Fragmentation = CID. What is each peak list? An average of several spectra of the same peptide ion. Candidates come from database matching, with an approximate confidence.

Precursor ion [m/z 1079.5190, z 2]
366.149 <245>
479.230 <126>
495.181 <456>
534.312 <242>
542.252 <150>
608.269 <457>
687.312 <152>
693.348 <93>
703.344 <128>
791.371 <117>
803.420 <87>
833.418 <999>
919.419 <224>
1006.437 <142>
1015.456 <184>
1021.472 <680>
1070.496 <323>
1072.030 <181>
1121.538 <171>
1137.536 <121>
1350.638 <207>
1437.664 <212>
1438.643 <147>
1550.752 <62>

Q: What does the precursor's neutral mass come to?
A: 2157.023 Da = 2 × (m/z − 1.00728).

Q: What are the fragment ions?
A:
- 534.312: y4
- 833.418: y7 +PSD
- 1021.472: y9 +GM
- 1350.638: y12 +ESL
- 1437.664: y13 +S
- 1550.752: y14 +L
- 366.149: b3 +SMF
- 495.181: b4 +E
- 608.269: b5 +L
- 1137.536: b10
- 1006.437: b18(2+)
- 703.344: b6-H2O
- 919.419: b8-H2O
- 1070.496: p-H2O(2+)
- 687.312: internal PSDHLH

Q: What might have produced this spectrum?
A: SMFELLSESLGMPSDHLHK
How sure: 99%